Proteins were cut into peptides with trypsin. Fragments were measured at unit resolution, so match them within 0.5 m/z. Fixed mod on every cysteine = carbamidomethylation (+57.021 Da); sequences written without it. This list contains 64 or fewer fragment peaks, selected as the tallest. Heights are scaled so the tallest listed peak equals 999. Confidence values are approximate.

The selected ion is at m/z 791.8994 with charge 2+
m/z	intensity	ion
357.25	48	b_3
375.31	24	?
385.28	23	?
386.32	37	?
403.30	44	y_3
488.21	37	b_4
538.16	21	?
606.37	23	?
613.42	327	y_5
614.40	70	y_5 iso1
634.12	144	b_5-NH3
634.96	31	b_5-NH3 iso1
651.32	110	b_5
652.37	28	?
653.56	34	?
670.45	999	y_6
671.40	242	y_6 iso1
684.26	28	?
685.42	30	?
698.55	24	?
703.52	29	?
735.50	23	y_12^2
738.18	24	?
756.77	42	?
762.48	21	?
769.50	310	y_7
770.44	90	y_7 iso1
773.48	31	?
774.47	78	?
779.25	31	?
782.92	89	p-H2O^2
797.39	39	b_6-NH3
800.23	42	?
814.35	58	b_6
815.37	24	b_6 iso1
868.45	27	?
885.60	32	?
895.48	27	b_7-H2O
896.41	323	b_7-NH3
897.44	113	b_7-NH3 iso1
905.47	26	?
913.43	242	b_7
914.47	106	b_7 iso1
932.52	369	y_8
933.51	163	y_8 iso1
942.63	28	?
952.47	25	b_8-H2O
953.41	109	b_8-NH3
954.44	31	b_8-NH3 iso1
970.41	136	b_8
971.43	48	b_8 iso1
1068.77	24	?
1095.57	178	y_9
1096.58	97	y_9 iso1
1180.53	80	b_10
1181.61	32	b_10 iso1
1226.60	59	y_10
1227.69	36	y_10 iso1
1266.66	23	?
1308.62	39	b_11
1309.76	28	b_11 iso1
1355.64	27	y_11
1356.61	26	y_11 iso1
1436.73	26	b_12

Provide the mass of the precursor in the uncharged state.
The expression (m/z − 1.00728) × 2 evaluates to 1581.784 Da.

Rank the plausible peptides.
LNEMYYVGPIQQK, firm, 99%

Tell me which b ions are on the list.
b3, b4, b5, b6, b7, b8, b10, b11 and b12.

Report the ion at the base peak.
The peak at m/z 670.45 is the ion y_6, which here means the last 6 residues (GPIQQK), charge 1+.